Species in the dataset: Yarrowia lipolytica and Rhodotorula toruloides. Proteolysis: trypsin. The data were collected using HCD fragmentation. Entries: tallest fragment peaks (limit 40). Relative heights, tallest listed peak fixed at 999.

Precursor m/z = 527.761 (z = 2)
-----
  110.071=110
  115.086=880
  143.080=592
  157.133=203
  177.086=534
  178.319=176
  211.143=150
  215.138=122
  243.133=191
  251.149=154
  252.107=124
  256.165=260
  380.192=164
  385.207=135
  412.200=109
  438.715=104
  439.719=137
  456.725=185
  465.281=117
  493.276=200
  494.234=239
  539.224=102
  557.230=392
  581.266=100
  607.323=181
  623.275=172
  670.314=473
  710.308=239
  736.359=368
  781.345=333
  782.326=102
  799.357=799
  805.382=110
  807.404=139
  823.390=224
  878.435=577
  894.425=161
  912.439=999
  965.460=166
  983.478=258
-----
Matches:
1) AALELHNESA (very strong)
PTMs: none
Elemental formula: C44H71N13O17
Cleavages seen: 7 of 9
Order not shown by the fragments: H6-E8
Assignments: 912.439 [y8], 115.086 [a2], 799.357 [y7], 143.080 [b2], 878.435 [b8], 177.086 [y2], 670.314 [y6], 557.230 [y5], 781.345 [y7-H2O], 256.165 [b3], 983.478 [y9], 494.234 [int. ELHN], 493.276 [int. LELH], 243.133 [int. LE], 456.725 [y8++], 965.460 [b9], 380.192 [int. ELH], 894.425 [y8-H2O], 251.149 [int. LH], 439.719 [b8++], 385.207 [b4], 252.107 [int. HN], 215.138 [int. LE-CO], 110.071 [immonium H], 539.224 [y5-H2O], 782.326 [y7-NH3]